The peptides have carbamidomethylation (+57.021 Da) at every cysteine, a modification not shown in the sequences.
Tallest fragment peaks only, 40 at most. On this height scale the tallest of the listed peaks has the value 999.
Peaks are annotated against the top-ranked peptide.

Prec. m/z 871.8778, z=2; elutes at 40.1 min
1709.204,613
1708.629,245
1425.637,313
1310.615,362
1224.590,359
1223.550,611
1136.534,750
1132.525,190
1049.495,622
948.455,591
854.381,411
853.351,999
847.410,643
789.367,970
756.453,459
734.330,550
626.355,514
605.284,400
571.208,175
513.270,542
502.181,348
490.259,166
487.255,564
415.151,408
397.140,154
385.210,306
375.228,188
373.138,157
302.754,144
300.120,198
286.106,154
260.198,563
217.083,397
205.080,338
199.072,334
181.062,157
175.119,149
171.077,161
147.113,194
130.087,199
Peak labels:
| m/z | ion |
|---|---|
| 130.087 | y1-NH3 |
| 147.113 | y1 |
| 199.072 | b2-H2O |
| 217.083 | b2 |
| 260.198 | y2 |
| 300.120 | b3-H2O |
| 375.228 | y3 |
| 415.151 | b4-H2O |
| 490.259 | y4 |
| 502.181 | b5-H2O |
| 605.284 | y5 |
| 734.330 | y6 |
| 847.410 | y7 |
| 948.455 | y8 |
| 1049.495 | y9 |
| 1136.534 | y10 |
| 1223.550 | y11 |
| 1310.615 | y12 |
| 1425.637 | y13 |
Top hit: ESTDSSSTTLEDDDIK (almost certain, 99%)
Modified residues: none
Chemical formula: C68H111N17O36
Precursor error: +1.9 ppm
Share of listed intensity explained: 50%
Precursor neutral mass: 1741.741 Da
Residues whose order the peaks leave open: E1-S2

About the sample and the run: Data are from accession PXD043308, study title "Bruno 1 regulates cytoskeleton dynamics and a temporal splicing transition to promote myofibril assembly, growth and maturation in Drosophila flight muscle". The sample derives from Drosophila melanogaster. The sample: material: flight muscle. Proteins were subjected to digestion with trypsin. Fragmentation by HCD; spectra measured on Q Exactive HF.